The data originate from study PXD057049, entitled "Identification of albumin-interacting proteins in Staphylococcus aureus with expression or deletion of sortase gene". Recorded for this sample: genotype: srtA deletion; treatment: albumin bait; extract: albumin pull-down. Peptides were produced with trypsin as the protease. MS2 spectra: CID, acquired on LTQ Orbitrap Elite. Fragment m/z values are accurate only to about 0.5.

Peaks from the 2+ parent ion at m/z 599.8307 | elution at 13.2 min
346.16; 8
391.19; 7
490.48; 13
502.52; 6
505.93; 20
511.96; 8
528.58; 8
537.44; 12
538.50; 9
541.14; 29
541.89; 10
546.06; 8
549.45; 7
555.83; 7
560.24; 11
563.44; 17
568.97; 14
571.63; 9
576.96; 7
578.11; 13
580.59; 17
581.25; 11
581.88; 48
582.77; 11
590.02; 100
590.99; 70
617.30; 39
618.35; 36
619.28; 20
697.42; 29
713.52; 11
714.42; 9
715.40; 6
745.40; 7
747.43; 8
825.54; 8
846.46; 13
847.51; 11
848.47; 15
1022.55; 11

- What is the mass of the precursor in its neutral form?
  Take the m/z, subtract 1.00728, multiply what remains by 2, and you get 1197.647 Da.

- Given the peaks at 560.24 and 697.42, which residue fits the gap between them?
  The match is histidine (H): gap 137.18, residue mass 137.06.

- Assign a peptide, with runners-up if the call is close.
  TSNAKHTIAGAK (confidence 0.99)

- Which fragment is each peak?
  y10++ 505.93 | y11++ 549.45 | y6+ 560.24 | y7+ 697.42

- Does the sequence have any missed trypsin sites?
  1 missed, following K5.